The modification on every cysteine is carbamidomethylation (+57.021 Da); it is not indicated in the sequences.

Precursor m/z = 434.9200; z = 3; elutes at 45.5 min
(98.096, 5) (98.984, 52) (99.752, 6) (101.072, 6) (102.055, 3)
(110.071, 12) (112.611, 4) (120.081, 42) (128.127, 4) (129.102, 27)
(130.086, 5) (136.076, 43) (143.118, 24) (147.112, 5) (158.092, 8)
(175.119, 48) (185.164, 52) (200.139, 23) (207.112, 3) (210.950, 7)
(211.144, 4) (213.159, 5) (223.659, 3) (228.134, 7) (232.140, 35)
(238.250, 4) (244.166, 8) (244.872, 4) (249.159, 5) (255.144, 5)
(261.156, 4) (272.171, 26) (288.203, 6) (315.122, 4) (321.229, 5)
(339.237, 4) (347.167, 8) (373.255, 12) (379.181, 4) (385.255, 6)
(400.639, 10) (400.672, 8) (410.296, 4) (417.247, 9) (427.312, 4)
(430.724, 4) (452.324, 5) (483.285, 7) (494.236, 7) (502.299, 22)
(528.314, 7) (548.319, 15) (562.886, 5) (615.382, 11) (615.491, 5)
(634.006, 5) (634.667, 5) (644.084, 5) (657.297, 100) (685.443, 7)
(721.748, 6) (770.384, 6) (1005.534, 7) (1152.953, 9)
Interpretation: KPLLTSDYIPR - 99%
Error: +2.9 ppm
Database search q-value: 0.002
Source protein: Calpain catalytic domain-containing protein (A0A5K4F2L7)
Location: 553-563
Order taken from the database: K1-L3, T5-D7
Identified fragments:
136.076  Imm-Y
158.092  y1-NH3
175.119  y1
255.144  y2-NH3
272.171  y2
321.229  b3-H2O
339.237  b3
385.255  y3
452.324  b4
548.319  y4
Probably co-isolated: VIYFDGR/2 at m/z 435.23, with b2 213.159, y2 232.140, y3 347.167, y4 494.236, y5 657.297, y6 770.384

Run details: Sample source (organism): Schistosoma mansoni. Conditions of this sample: material: esophageal fragment of adult worm; time: adult, 45 days after mouse infection. Proteolysis was carried out with trypsin. Data acquired on Q Exactive HF.